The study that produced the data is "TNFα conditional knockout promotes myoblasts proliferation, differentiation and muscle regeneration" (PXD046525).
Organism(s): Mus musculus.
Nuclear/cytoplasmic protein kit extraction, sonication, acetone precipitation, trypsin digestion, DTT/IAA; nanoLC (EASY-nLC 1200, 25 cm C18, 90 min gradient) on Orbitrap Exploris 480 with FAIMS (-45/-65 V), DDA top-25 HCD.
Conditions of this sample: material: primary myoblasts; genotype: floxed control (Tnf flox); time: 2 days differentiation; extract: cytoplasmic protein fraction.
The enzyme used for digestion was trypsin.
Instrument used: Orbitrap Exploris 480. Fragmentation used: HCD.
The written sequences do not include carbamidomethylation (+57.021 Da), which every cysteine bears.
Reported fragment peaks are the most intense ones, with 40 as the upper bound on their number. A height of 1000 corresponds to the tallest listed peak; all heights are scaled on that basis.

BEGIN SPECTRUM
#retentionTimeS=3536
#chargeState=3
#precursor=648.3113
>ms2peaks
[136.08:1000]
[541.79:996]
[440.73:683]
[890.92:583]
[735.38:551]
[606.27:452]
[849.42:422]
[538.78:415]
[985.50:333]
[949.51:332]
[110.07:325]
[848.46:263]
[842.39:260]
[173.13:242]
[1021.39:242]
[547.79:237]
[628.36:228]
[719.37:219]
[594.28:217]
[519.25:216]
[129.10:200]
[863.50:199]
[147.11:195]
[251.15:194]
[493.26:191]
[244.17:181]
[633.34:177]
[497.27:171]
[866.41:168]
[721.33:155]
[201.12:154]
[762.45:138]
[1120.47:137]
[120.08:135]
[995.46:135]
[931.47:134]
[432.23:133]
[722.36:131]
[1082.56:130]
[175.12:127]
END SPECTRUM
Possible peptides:
1) HPEGIVSEVEM[Oxidation]LSSQER	0.99
Error: +1.0 ppm
Intensity explained: 21%
Bonds covered: 9 of 16
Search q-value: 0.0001
Precursor neutral mass: 1941.912 Da
Peak annotations:
- 110.07: imm. H
- 175.12: y1
- 432.23: y3
- 519.25: y4
- 606.27: y5
- 633.34: b6
- 719.37: y6
- 849.42: b8
- 866.41: y7
- 995.46: y8